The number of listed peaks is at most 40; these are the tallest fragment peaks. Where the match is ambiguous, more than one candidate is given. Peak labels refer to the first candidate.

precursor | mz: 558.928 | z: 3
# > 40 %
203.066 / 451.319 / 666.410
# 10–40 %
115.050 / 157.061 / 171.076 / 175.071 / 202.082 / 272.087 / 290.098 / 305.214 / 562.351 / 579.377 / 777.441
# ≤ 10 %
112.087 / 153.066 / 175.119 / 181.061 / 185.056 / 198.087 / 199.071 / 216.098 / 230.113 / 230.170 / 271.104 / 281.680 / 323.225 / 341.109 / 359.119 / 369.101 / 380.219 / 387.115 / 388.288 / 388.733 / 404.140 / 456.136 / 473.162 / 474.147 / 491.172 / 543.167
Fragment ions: y1 +K[+304.2071] at 451.319 | y2 +Q at 579.377 | y3 +S at 666.410 | b2 +SD at 203.066 | b3 +S at 290.098 | b5 +SN at 491.172 | y2-NH3 at 562.351 | y2-NH3++ at 281.680 | y4-NH3 at 777.441 | y4-H2O++ at 388.733 | b2-H2O at 185.056 | b3-H2O at 272.087 | b4-H2O at 359.119 | b5-H2O at 473.162 | b5-NH3 at 474.147 | a2 at 175.071 | internal QS-H2O at 198.087 | internal SN at 202.082 | internal QS at 216.098 | internal TQ at 230.113 | internal DSSN at 404.140 | tag ion at 305.214
Sequence: SDSSNSDSTQSQK[+304.2071] 99%
Chemical formula: C58[13C]7H108N18[15N]2O31; Source protein: Secreted frizzled-related protein 3 (FRZB, Q92765); Neutral mass: 1673.762 Da; Stretches of unproven order: S1-D2, S4-N5, S6-Q10

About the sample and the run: The sample material stems from Homo sapiens. Protein digestion was performed with trypsin. Peptides were fragmented with HCD and the spectra were recorded on Orbitrap Exploris 480.